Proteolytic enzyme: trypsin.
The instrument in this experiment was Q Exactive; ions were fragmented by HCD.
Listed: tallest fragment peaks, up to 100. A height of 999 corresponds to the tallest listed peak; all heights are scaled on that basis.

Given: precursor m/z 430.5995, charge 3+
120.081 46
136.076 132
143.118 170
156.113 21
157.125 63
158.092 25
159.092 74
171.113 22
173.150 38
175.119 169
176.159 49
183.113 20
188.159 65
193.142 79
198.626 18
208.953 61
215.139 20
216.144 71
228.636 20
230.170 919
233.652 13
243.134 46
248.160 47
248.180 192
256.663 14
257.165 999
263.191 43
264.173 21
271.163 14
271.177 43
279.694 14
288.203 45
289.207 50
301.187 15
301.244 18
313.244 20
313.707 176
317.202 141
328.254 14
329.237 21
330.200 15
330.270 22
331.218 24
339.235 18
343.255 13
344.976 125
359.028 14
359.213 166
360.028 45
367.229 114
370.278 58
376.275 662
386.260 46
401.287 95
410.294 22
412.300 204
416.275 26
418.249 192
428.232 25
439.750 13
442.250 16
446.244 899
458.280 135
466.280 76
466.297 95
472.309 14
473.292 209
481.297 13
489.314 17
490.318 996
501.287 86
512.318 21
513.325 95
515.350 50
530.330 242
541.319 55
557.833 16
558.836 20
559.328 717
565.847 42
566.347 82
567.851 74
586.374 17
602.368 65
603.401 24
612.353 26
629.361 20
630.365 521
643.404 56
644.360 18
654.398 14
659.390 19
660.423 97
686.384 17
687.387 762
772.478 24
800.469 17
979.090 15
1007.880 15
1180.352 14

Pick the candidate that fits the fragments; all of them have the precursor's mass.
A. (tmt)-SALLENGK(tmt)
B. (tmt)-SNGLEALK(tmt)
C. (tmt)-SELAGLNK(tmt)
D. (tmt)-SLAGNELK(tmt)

C, that is, (tmt)-SELAGLNK(tmt). The number of matched b and y ions is 2 for A, 2 for B, 10 for C and 2 for D.

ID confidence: 99%
Fragment ions:
143.12,int GL-CO
171.11,int GL
215.14,int EL-CO
230.17,tag ion
243.13,int EL
289.21,a1
317.20,b1
376.28,y1
418.25,a2
428.23,b2-H2O
446.24,b2
472.31,y2-H2O
473.29,y2-NH3
490.32,y2
541.32,b3-H2O
559.33,b3
586.37,y3-NH3
602.37,a4
603.40,y3
612.35,b4-H2O
630.37,b4
659.39,a5
660.42,y4
687.39,b5
772.48,a6
800.47,b6